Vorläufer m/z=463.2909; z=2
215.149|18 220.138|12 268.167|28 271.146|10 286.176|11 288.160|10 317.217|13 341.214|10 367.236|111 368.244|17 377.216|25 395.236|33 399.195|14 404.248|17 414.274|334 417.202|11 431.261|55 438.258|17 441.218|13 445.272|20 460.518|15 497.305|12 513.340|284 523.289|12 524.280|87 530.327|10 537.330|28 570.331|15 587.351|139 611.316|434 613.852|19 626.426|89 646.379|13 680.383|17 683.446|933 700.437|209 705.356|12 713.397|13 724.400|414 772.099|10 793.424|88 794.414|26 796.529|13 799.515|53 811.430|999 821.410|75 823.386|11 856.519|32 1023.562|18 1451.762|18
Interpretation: ELGIVPAVK (almost certain)
Mods: none
Formula: C43H76N10O12
Monoisotopic mass: 924.5644 Da
Precursor mass error: +3.1 ppm
Explained intensity: 37%
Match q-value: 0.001
Precursor neutral mass: 924.567 Da
Stretches of unproven order: A7-K9
Explained peaks:
317.217	y(3)
414.274	y(4)
513.340	y(5)
626.426	y(6)
683.446	y(7)
796.529	y(8)
268.167	int(VPA)
367.236	int(GIVP)
Likely also present: AGVLGVNLGK/2 at m/z 464.28, with y(4) 431.261, b(6) 497.305, y(5) 530.327, y(6) 587.351, y(7) 700.437

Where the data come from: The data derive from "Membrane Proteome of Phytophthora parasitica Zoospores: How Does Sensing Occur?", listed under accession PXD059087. Sample source (organism): Phytophthora nicotianae. The study asks which membrane proteins of Phytophthora parasitica zoospores could mediate environmental sensing, and whether they are polarized between flagella and cell body. Flagella and cell bodies were separated by vortexing, enriched for membrane proteins, gel-fractionated into bands and analysed by label-free LC-MS/MS in four biological replicates per fraction. Sample details: material: zoospore cell body membrane fraction; time: zoospore stage; medium: V8 liquid medium, then 2% water agar for 7 days, zoospores released in water; extract: membrane-enriched (Mem-PER), SDS-PAGE gel band in-gel tryptic digest. Peptides were generated by digestion with trypsin. Tandem mass spectra were obtained on timsTOF Pro.